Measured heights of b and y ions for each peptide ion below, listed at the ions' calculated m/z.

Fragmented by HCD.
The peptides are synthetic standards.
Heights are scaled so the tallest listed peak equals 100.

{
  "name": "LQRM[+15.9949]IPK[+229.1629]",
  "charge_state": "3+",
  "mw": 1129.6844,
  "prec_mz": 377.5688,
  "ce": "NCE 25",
  "data": [[199.63, 2, "b3++"], [237.17, 29, "y2++"], [242.15, 3, "b2"], [273.15, 19, "b4++"], [329.69, 3, "b5++"], [376.28, 18, "y1"], [378.22, 24, "b6++"], [398.25, 4, "b3"], [445.28, 11, "y5++"], [473.33, 100, "y2"], [509.31, 19, "y6++"], [545.29, 17, "b4"], [658.37, 8, "b5"]]
}

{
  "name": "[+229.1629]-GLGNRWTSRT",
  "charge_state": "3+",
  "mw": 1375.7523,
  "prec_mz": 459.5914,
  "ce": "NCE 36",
  "data": [[120.07, 19, "y1"], [276.17, 5, "y2"], [287.19, 38, "b1"], [363.20, 76, "y3"], [364.22, 67, "b5++"], [400.28, 62, "b2"], [457.30, 81, "b3"], [464.25, 100, "y4"], [489.25, 10, "y8++"], [507.79, 33, "b7++"], [545.79, 10, "y9++"], [551.30, 57, "b8++"], [571.34, 52, "b4"], [650.33, 81, "y5"]]
}

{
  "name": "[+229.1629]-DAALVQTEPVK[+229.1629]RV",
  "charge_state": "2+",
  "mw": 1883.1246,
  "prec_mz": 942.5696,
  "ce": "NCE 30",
  "data": [[274.19, 8, "y2"], [345.20, 58, "b1"], [416.23, 40, "b2"], [487.27, 74, "b3"], [529.33, 3, "y7++"], [593.36, 7, "y8++"], [600.36, 85, "b4"], [631.45, 6, "y3"], [642.90, 6, "y9++"], [699.42, 65, "b5"], [730.51, 1, "y4"], [734.96, 6, "y11++"], [770.47, 100, "y12++"], [805.98, 5, "b11++"], [827.57, 62, "y5"], [884.03, 39, "b12++"], [928.53, 12, "b7"], [956.61, 14, "y6"], [1185.72, 37, "y8"], [1284.78, 30, "y9"], [1397.87, 16, "y10"], [1468.90, 9, "y11"], [1539.94, 13, "y12"], [1610.95, 2, "b11"]]
}

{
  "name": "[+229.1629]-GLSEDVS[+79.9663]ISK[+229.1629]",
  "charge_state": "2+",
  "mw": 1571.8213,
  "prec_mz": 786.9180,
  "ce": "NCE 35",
  "data": [[287.19, 20, "b1"], [376.28, 100, "y1"], [400.28, 20, "b2"], [463.31, 29, "y2"], [487.31, 12, "b3"], [576.39, 13, "y3"], [616.35, 20, "b4"], [731.38, 67, "b5"], [830.45, 10, "b6"]]
}

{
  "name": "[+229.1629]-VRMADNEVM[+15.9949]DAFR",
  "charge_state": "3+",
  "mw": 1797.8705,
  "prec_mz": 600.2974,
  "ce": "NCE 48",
  "data": [[175.12, 85, "y1"], [243.17, 33, "b2++"], [308.69, 4, "b3++"], [322.19, 10, "y2"], [329.24, 21, "b1"], [344.21, 6, "b4++"], [393.22, 94, "y3"], [401.73, 100, "b5++"], [458.75, 32, "b6++"], [485.34, 4, "b2"], [508.25, 15, "y4"], [523.27, 45, "b7++"], [572.80, 7, "b8++"], [616.38, 2, "b3"], [646.32, 6, "b9++"], [687.42, 4, "b4"], [802.44, 12, "b5"], [916.49, 6, "b6"], [1045.53, 6, "b7"]]
}

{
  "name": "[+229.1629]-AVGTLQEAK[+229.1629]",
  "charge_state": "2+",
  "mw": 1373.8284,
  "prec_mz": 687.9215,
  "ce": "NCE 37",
  "data": [[301.21, 69, "b1"], [376.28, 100, "y1"], [400.28, 31, "b2"], [447.31, 39, "y2"], [457.30, 11, "b3"], [558.34, 28, "b4"], [576.36, 28, "y3"], [671.43, 14, "b5"], [704.41, 26, "y4"], [799.49, 17, "b6"], [817.50, 15, "y5"], [928.53, 16, "b7"], [975.57, 23, "y7"], [999.57, 12, "b8"], [1074.64, 26, "y8"]]
}

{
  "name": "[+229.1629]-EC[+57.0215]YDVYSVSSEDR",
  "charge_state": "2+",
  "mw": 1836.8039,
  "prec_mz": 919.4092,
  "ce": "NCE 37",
  "data": [[175.12, 66, "y1"], [290.15, 26, "y2"], [359.21, 32, "b1"], [419.19, 5, "y3"], [506.22, 6, "y4"], [519.24, 21, "b2"], [593.25, 12, "y5"], [682.31, 7, "b3"], [692.32, 5, "y6"], [779.35, 13, "y7"], [797.33, 100, "b4"], [896.40, 39, "b5"], [942.42, 15, "y8"], [1041.48, 50, "y9"], [1059.47, 19, "b6"], [1146.50, 18, "b7"], [1156.51, 10, "y10"], [1245.57, 4, "b8"], [1319.57, 10, "y11"], [1332.60, 3, "b9"], [1479.61, 16, "y12"], [1663.70, 7, "b12"]]
}

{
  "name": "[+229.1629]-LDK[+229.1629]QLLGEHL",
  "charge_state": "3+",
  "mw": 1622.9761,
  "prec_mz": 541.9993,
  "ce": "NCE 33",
  "data": [[269.16, 19, "y2"], [455.22, 4, "y4"], [458.28, 4, "b2"], [472.30, 7, "b4++"], [528.84, 15, "b5++"], [568.31, 1, "y5"], [583.86, 3, "y8++"], [585.39, 15, "b6++"], [613.90, 19, "b7++"], [678.42, 100, "b8++"], [746.95, 4, "b9++"]]
}